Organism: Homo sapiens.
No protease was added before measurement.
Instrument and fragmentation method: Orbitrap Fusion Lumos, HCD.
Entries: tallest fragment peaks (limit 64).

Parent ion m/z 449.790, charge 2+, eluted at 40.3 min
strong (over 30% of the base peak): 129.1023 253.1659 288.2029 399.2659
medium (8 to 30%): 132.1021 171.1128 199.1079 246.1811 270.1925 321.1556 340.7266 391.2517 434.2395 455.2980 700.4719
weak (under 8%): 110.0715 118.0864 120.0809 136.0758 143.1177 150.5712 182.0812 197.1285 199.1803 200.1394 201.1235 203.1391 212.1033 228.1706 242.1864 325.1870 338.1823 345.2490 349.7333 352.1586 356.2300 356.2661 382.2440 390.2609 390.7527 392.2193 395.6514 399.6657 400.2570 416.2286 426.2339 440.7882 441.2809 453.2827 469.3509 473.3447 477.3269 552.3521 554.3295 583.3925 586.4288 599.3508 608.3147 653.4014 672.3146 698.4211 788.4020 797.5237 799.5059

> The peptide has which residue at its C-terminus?
Valine, symbol V.

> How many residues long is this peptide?
The peptide has 8 residues.

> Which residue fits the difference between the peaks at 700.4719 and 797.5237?
The step is 97.0518; proline (P) has residue mass 97.0528 and matches it.

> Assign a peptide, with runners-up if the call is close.
TPNLKVKV
Match confidence: secure, 99%

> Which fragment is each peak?
118.09: y1; 171.11: a2; 199.11: b2; 228.17: y2-H2O; 246.18: y2; 325.19: PNL internal; 345.25: y3; 356.23: NLK internal; 356.27: KVK internal; 382.24: b7-H2O 2+; 390.75: y7-NH3 2+; 391.25: b7 2+; 399.27: y7 2+; 426.23: b4; 440.79: p-H2O 2+; 441.28: p-NH3 2+; 453.28: PNLK internal; 455.30: NLKV internal; 469.35: LKVK internal; 473.34: y4; 552.35: PNLKV internal; 554.33: b5; 586.43: y5; 653.40: b6; 700.47: y6; 797.52: y7